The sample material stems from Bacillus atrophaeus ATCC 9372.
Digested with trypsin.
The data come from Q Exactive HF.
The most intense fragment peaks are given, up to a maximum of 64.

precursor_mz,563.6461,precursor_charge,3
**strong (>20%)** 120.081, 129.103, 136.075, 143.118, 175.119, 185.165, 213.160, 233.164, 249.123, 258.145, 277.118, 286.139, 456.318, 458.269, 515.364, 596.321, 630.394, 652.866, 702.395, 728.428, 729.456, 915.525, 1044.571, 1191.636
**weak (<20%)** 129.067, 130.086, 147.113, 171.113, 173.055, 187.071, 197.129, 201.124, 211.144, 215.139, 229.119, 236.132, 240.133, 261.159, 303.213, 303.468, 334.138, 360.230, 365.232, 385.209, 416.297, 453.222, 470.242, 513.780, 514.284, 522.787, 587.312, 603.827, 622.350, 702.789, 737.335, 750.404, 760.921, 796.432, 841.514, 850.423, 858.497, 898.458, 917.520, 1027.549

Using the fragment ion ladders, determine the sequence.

Since the precursor at m/z 563.6461 has charge 3+, its neutral mass is 1687.916 Da.

y series, read from the C-terminus, beginning at water plus a proton (19.018):
y1 175.119: +156.101 = R
y2 303.213: +128.094 = K
y3 416.297: +113.084 = L/I
y4 515.364: +99.067 = V
y5 630.394: +115.030 = D
y6 729.456: +99.062 = V
y7 858.497: +129.041 = E
y8 915.525: +57.028 = G
y9 1044.571: +129.046 = E
y10 1191.636: +147.065 = F
Difference between MH+ and the last y ion: 497.29 = an unassigned stretch

Here is the b series, read from the N-terminus and starting from a proton (1.007):
b2 173.055: +172.048 = possibly D + G
b3 286.139: +113.084 = L/I
b4 385.209: +99.070 = V

Across the two ladders, b 385.209 to the complement of y 1191.636: 113.09 = L/I

Combined: [172.048 Da]LVLFEGEVDVLKR. These steps give only the mass of each gap. Leu and Ile weigh the same, so both are written L.

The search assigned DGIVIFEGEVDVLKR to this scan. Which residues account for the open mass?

DG accounts for the 172.048 gap (calc. 172.048).
Calculated mass 1687.914 Da; observed 1687.916 Da.

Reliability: secure
Peak annotations: 120.08 imm F, 143.12 internal GI-CO, 171.11 internal GI, 173.06 b(2), 175.12 y(1), 185.17 internal IV-CO, 187.07 internal EG, 201.12 internal EV-CO, 213.16 internal IV, 229.12 internal EV, 233.16 internal IF-CO, 249.12 internal FE-CO, 258.15 a(3), 261.16 internal IF, 277.12 internal FE, 286.14 b(3), 303.21 y(2), 334.14 internal FEG, 360.23 internal VIF, 365.23 y(6)²⁺, 385.21 b(4), 416.30 y(3), 458.27 y(8)²⁺, 513.78 y(9)-H2O²⁺, 514.28 y(9)-NH3²⁺, 515.36 y(4), 522.79 y(9)²⁺, 587.31 y(10)-H2O²⁺, 596.32 y(10)²⁺, 630.39 y(5), 652.87 y(11)²⁺, 702.40 y(12)²⁺, 729.46 y(6), 858.50 y(7), 915.53 y(8), 1027.55 y(9)-NH3, 1044.57 y(9), 1191.64 y(10)